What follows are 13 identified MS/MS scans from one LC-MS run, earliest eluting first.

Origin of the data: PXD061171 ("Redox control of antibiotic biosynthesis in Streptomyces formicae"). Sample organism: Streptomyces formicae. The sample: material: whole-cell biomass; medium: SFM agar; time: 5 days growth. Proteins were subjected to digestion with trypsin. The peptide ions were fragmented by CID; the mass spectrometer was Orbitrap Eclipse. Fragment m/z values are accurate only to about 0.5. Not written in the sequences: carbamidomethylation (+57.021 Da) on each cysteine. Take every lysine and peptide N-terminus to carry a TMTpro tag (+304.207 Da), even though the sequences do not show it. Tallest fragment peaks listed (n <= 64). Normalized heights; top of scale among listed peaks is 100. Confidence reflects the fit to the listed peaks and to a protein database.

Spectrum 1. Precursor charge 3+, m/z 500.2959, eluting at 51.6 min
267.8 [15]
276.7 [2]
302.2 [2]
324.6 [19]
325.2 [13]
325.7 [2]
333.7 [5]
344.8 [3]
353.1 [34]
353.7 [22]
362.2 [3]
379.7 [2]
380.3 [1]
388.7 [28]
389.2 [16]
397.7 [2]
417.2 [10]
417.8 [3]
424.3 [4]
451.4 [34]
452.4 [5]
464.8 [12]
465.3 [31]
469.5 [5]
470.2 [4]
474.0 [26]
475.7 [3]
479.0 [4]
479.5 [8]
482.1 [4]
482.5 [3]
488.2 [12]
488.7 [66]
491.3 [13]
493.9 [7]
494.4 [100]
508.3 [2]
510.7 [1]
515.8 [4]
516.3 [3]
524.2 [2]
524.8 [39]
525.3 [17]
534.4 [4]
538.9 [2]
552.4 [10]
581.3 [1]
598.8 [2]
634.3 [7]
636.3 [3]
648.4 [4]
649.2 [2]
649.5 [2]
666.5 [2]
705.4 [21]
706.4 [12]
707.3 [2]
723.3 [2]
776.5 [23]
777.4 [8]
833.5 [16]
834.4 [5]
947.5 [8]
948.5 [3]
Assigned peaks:
353.1: b4++
362.2: y4++
388.7: b5++ or y5-H2O++
397.7: y5++
417.2: b6++
424.3: y6-H2O++
451.4: y1+
452.4: y1+ isotope
465.3: b7-H2O++
491.3: a2+
494.4: parent-H2O+++
515.8: b8-H2O++
524.8: b8++
534.4: y2-H2O+
552.4: y2+
634.3: b3+
648.4: y3-H2O+
649.2: y3-H2O+ isotope
705.4: b4+
706.4: b4+ isotope
776.5: b5+
777.4: b5+ isotope
833.5: b6+
834.4: b6+ isotope
947.5: b7+
948.5: b7+ isotope
Assignment: LTDAAGNTK
Certainty: 99%
Error: +0.7 ppm
Matched intensity: 59%
Residues whose order the peaks leave open: L1-D3

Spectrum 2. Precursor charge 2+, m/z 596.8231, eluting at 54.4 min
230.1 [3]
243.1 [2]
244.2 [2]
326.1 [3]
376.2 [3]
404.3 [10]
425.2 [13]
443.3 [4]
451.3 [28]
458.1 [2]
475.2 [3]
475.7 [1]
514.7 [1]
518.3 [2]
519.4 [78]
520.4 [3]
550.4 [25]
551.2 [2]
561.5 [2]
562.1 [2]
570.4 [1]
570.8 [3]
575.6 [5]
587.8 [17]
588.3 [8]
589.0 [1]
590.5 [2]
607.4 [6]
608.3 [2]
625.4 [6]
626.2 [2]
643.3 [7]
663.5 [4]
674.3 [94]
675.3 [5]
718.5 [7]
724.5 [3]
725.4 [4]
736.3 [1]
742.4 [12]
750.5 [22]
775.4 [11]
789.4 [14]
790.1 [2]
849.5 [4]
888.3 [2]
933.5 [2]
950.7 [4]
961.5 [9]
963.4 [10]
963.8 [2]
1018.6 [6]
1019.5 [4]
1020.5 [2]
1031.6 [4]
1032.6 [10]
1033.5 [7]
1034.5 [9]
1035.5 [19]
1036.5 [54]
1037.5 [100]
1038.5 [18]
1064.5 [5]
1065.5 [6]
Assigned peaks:
404.3: b1+
475.2: y4+
519.4: b2+
520.4: b2+ isotope
587.8: parent-H2O++
674.3: y6+
675.3: y6+ isotope
718.5: b4+
775.4: b5+
789.4: y7+
961.5: b6+
1018.6: b7+
1019.5: b7+ isotope
Assignment: VDAQGWGR
Certainty: 99%
Error: -0.4 ppm
Matched intensity: 37%
Residues whose order the peaks leave open: A3-Q4

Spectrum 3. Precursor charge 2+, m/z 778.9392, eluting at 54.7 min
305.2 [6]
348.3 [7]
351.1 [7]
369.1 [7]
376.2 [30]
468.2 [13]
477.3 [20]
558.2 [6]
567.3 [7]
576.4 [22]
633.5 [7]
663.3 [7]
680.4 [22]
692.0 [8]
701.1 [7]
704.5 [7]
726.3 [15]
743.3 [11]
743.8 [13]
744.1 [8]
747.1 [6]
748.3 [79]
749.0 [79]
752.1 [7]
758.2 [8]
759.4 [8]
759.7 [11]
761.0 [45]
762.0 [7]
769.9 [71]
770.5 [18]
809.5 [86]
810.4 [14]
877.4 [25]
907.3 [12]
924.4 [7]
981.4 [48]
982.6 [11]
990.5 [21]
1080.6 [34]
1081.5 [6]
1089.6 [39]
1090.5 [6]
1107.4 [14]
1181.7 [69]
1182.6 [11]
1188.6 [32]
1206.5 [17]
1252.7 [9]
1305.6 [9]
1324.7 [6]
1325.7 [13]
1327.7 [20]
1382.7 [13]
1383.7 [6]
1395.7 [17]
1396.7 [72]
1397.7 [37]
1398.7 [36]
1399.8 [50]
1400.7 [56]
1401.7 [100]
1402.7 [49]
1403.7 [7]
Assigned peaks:
348.3: a1+
351.1: y3-H2O+
369.1: y3+
376.2: b1+
468.2: y4+
477.3: b2+
558.2: b3-H2O+
567.3: y5+
576.4: b3+
633.5: b4+
680.4: y6+
692.0: b11++
748.3: b5+
769.9: parent-H2O++
809.5: y7+
810.4: y7+ isotope
877.4: b6+
924.4: y8+
981.4: y9+
982.6: y9+ isotope
990.5: b7+
1080.6: y10+
1081.5: y10+ isotope
1089.6: b8+
1090.5: b8+ isotope
1181.7: y11+
1182.6: y11+ isotope
1188.6: b9+
1325.7: b10+
1382.7: b11+
1383.7: b11+ isotope
Assignment: ATVGDELVVHGR
Certainty: 99%
Error: -0.3 ppm
Matched intensity: 49%
Residues whose order the peaks leave open: none

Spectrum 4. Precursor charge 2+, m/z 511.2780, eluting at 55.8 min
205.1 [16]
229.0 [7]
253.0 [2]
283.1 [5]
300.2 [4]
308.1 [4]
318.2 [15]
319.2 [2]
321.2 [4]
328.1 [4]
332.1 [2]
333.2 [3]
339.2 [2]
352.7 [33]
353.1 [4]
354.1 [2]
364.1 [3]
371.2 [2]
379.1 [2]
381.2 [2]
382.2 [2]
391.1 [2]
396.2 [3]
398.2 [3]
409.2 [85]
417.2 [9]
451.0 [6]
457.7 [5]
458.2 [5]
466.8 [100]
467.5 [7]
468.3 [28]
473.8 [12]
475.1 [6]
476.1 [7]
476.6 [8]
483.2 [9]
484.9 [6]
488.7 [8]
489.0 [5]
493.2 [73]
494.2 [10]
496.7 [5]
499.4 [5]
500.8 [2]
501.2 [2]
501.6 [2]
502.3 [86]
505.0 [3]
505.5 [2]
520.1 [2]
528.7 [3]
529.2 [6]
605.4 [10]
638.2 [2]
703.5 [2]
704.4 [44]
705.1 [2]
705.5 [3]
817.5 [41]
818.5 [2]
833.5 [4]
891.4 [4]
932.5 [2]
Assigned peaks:
205.1: y2+
300.2: y3-H2O+
318.2: y3+
417.2: y4+
502.3: parent-H2O++
605.4: b3+
704.4: b4+
817.5: b5+
818.5: b5+ isotope
932.5: b6+
Assignment: DGQVLDA
Certainty: 95%
Error: +0.2 ppm
Matched intensity: 30%
Residues whose order the peaks leave open: D1-Q3

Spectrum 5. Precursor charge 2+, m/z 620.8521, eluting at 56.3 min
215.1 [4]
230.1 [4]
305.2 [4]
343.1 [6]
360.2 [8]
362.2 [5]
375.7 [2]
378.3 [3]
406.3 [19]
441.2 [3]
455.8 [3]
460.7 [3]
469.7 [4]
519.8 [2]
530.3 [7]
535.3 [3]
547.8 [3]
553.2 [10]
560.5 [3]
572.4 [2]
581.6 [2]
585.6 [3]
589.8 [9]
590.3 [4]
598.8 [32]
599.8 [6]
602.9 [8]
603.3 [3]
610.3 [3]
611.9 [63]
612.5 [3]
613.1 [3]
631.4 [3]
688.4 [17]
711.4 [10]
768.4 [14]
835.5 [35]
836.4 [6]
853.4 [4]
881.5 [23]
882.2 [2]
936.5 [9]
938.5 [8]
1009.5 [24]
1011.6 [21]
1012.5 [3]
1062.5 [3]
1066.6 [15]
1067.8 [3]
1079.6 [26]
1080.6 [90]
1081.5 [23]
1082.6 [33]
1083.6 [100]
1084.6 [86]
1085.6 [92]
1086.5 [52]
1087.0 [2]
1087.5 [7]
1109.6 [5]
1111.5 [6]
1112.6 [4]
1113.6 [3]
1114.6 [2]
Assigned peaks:
215.1: y2-NH3+
343.1: y4-NH3+
360.2: y4+
378.3: a1+
406.3: b1+
530.3: y6+
535.3: b2-H2O+
553.2: b2+
610.3: b3+
611.9: parent-H2O++
631.4: y7+
688.4: y8+
711.4: b4+
768.4: b5+
835.5: y9+
836.4: y9+ isotope
881.5: b6+
938.5: b7+
1009.5: b8+
1066.6: b9+
Assignment: TFGTGIGAGR
Certainty: 99%
Error: +0.0 ppm
Matched intensity: 29%
Residues whose order the peaks leave open: none

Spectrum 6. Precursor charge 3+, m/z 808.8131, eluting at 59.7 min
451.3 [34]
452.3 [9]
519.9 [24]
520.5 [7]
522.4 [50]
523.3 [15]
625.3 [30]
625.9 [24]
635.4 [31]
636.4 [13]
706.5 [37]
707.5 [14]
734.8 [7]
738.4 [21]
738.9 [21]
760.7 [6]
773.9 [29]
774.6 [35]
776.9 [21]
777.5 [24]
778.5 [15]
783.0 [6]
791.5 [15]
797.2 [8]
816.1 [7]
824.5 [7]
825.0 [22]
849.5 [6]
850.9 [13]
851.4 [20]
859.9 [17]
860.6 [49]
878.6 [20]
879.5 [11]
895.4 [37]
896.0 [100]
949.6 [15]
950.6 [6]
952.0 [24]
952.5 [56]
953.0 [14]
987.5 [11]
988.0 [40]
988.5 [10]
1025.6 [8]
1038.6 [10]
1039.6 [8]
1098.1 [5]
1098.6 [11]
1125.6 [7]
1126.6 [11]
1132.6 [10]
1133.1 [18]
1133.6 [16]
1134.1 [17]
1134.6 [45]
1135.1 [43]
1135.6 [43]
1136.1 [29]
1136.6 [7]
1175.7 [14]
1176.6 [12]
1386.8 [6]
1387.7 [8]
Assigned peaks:
451.3: y1+
452.3: y1+ isotope
519.9: b4++
522.4: y2+
523.3: y2+ isotope
625.3: b6++
635.4: y3+
636.4: y3+ isotope
706.5: y4+
707.5: y4+ isotope
738.4: b8++
773.9: b9++
777.5: y5+
778.5: y5+ isotope
824.5: b10++
859.9: b11++
878.6: y6+
879.5: y6+ isotope
895.4: b12++
949.6: y7+
950.6: y7+ isotope
952.5: b13++
988.0: b14++
1025.6: y14++
1038.6: b4+
1039.6: b4+ isotope
1175.7: y9+
1176.6: y9+ isotope
1386.8: y11+
Assignment: ATKEPNPEATAALAK
Certainty: 99%
Error: -1.3 ppm
Matched intensity: 47%
Residues whose order the peaks leave open: T2-E4, P5-N6, P7-E8

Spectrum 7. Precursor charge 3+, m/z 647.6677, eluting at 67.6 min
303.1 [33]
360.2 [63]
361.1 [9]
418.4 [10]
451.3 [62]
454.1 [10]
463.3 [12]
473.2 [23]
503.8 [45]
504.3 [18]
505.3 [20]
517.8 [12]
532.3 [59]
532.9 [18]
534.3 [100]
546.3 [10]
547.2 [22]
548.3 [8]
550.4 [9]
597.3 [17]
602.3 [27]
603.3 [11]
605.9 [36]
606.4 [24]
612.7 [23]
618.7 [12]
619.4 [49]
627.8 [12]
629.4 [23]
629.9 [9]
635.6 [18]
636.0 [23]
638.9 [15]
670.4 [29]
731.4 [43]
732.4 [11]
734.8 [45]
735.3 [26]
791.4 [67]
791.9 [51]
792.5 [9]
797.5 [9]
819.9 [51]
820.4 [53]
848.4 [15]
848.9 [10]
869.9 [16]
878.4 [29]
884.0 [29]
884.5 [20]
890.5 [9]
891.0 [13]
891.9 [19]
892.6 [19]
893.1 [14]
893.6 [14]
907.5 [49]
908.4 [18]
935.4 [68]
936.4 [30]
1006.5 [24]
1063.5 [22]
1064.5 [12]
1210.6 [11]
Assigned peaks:
303.1: y3+
360.2: y4+
361.1: y4+ isotope
473.2: y5+
503.8: b7++
505.3: b2+
517.8: y10++
532.3: b8++
602.3: y6+
603.3: y6+ isotope
605.9: b9++
606.4: b3+
670.4: b10++
731.4: y7+
732.4: y7+ isotope
734.8: b11++
791.4: b12++
820.4: b13++
848.4: b14++
878.4: y8+
884.0: b15++
907.5: b6+
908.4: b6+ isotope
935.4: y9+
936.4: y9+ isotope
1006.5: b7+
1063.5: b8+
1064.5: b8+ isotope
1210.6: b9+
Assignment: TVTGEDVGFEELGGAR
Certainty: 99%
Error: +0.0 ppm
Matched intensity: 55%
Residues whose order the peaks leave open: T1-V2, G4-D6

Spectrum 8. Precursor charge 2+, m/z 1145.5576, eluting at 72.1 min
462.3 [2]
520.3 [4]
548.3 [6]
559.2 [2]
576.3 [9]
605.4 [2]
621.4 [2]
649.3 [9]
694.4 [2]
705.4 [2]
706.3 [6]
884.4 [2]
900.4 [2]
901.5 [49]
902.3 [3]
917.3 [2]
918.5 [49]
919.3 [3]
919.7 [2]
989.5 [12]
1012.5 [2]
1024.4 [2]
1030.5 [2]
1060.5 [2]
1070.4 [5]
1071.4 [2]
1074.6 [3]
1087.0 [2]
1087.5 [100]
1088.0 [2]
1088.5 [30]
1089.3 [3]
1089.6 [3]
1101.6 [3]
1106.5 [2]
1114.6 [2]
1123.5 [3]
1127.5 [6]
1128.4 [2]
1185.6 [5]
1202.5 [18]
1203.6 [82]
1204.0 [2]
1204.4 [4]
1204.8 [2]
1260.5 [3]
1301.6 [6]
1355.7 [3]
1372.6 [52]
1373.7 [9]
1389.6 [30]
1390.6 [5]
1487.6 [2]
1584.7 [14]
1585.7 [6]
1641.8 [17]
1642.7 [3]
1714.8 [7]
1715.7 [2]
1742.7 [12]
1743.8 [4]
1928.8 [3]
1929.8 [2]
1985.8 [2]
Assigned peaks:
520.3: a2+
548.3: b2+
576.3: y4+
621.4: a3+
649.3: b3+
705.4: y5+
706.3: b4+
884.4: y7-NH3+
900.4: b6-H2O+
901.5: y7+
902.3: y7+ isotope
918.5: b6+
919.3: b6+ isotope
989.5: b7+
1012.5: y8-H2O+
1030.5: y8+
1087.5: y9+
1202.5: y10+
1203.6: b9+
1260.5: b10+
1301.6: y11+
1355.7: y12-NH3+
1372.6: y12+
1373.7: y12+ isotope
1389.6: b11+
1390.6: b11+ isotope
1584.7: y14+
1585.7: b13+
1641.8: y15+
1642.7: y15+ isotope
1714.8: b14+
1715.7: b14+ isotope
1742.7: y16+
1743.8: y16+ isotope
1928.8: y17+
Assignment: GWTGPDAVDGEPVENTWR
Certainty: 99%
Error: +0.9 ppm
Matched intensity: 84%
Residues whose order the peaks leave open: P5-D6, P12-V13, N15-R18

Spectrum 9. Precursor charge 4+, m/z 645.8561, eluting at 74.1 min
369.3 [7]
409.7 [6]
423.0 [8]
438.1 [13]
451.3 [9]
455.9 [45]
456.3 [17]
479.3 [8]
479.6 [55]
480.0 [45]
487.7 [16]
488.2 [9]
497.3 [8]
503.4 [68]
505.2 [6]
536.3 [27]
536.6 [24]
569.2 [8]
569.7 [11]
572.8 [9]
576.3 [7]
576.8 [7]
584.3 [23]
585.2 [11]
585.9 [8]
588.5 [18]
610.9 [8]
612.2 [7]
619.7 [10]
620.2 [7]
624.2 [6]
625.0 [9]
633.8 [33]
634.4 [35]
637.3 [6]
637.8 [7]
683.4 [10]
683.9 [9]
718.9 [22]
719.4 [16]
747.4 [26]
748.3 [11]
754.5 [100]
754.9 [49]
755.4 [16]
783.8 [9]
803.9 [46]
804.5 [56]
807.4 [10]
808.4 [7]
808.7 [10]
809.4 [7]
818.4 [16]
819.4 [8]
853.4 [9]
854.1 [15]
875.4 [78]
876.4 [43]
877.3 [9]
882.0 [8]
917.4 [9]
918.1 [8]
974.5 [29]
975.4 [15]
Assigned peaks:
369.3: y3+
409.7: y7++
487.7: y9++
497.3: y4+
505.2: b2+
572.8: y11++
584.3: y5+
585.2: y5+ isotope
633.8: b6++
683.4: b7++
718.9: b8++
719.4: b4+
747.4: y6+
748.3: y6+ isotope
754.5: b9++
803.9: b10++
818.4: y7+
819.4: y7+ isotope
853.4: b11++
875.4: y8+
876.4: y8+ isotope
882.0: b12++
974.5: y9+
975.4: y9+ isotope
Assignment: EAVDKDVAAVVGAYSQHGR
Certainty: 99%
Error: -0.0 ppm
Matched intensity: 44%
Residues whose order the peaks leave open: E1-A2, V3-D4, K5-D6, H17-R19

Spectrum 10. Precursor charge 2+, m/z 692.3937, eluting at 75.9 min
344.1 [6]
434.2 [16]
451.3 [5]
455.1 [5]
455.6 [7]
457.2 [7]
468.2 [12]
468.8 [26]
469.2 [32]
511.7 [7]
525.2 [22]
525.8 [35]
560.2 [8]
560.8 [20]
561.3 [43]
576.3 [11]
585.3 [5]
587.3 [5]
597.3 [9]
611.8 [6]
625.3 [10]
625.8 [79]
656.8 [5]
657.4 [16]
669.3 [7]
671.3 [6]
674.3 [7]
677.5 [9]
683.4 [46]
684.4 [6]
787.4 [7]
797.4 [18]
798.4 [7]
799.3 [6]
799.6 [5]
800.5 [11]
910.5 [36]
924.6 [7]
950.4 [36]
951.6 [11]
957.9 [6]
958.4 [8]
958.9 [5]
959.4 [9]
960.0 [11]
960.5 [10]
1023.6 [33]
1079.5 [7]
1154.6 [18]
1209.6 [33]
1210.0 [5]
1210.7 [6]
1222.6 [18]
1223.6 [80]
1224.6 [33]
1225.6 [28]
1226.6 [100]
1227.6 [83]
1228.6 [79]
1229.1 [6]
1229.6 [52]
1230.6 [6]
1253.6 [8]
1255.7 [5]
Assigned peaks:
344.1: y3-NH3+
434.2: b1+
457.2: y4-NH3+
587.3: y5+
597.3: b2+
683.4: parent-H2O++
787.4: y7+
797.4: b4+
798.4: b4+ isotope
910.5: b5+
950.4: y8+
951.6: y8+ isotope
1023.6: b6+
1209.6: b8+
Assignment: EYSLLLGER
Certainty: 99%
Error: -0.1 ppm
Matched intensity: 21%
Residues whose order the peaks leave open: S3-L4, G7-E8

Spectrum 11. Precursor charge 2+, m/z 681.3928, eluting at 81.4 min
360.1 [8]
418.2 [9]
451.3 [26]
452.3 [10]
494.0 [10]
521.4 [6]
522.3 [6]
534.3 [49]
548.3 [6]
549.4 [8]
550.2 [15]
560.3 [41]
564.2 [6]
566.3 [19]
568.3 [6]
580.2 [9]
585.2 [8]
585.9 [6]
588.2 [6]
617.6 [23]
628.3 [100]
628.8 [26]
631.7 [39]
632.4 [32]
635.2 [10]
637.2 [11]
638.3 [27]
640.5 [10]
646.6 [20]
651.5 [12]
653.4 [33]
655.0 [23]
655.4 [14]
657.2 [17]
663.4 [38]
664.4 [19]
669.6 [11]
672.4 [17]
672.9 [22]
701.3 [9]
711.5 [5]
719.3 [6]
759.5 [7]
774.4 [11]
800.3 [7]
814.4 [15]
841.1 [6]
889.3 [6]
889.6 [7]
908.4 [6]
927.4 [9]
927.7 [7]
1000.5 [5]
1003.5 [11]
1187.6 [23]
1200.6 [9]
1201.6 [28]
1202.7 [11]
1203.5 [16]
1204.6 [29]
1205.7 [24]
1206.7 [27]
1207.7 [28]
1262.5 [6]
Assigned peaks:
418.2: y3-NH3+
548.3: y4+
560.3: a3+
588.2: b3+
672.4: parent-H2O++
701.3: b4+
774.4: y6+
814.4: b5+
927.4: b6+
1000.5: y8+
1187.6: b8+
Assignment: GPELLLMER
Certainty: 90%
Error: +0.1 ppm
Matched intensity: 14%
Residues whose order the peaks leave open: P2-E3, M7-E8

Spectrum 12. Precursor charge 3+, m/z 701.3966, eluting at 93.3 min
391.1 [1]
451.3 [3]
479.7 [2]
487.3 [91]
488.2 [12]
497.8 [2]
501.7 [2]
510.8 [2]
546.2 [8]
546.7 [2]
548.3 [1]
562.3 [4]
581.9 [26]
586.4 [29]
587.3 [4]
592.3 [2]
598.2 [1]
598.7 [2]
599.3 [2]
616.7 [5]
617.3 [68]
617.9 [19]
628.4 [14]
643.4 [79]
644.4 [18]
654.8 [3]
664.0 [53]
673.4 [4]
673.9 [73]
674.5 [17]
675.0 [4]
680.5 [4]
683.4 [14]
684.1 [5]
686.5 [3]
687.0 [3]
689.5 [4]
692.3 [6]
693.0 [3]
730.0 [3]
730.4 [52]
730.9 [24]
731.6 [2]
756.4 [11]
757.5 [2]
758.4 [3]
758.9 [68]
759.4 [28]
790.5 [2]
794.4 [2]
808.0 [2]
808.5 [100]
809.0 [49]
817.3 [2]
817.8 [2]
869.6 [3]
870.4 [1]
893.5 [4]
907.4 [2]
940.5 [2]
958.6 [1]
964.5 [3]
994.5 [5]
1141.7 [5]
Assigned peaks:
487.3: y4+
488.2: y4+ isotope
581.9: b9++
586.4: y5+
587.3: y5+ isotope
617.3: b10++
643.4: y6+
644.4: y6+ isotope
673.4: b4-H2O+
673.9: b11++
730.4: b12++
756.4: y7+
757.5: y7+ isotope
758.9: b13++
808.5: b14++
869.6: y8+
870.4: y8+ isotope
Assignment: ADLSVTEAAALLGVPQSR
Certainty: 90%
Error: -1.1 ppm
Matched intensity: 66%
Residues whose order the peaks leave open: A1-A9, P15-R18

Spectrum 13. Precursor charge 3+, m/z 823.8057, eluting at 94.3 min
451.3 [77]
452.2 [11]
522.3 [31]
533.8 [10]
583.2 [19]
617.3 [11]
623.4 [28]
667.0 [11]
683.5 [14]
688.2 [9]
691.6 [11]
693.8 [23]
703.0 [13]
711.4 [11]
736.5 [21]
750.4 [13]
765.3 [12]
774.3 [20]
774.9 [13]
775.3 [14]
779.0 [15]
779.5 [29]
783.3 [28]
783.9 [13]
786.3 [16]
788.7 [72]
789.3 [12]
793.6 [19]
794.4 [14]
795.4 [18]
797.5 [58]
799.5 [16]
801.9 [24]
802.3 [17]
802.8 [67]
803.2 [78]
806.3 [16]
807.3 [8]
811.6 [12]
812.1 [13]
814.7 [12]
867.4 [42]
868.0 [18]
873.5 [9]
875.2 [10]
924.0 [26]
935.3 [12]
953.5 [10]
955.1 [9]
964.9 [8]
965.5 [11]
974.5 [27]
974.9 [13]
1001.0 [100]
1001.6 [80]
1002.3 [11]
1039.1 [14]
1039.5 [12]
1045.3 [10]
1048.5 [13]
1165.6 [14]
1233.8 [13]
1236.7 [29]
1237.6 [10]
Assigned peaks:
451.3: y1+
452.2: y1+ isotope
522.3: y2+
583.2: b8++
617.3: y8++
623.4: y3+
736.5: y4+
867.4: b13++
924.0: b14++
953.5: b6+
974.5: b15++
1001.0: b16-H2O++
1165.6: b8+
1233.8: y8+
1236.7: b9+
1237.6: b9+ isotope
Assignment: QTCSATIVAPTWILTAK
Certainty: 90%
Error: -0.2 ppm
Matched intensity: 33%
Residues whose order the peaks leave open: Q1-T6, I7-V8, P10-I13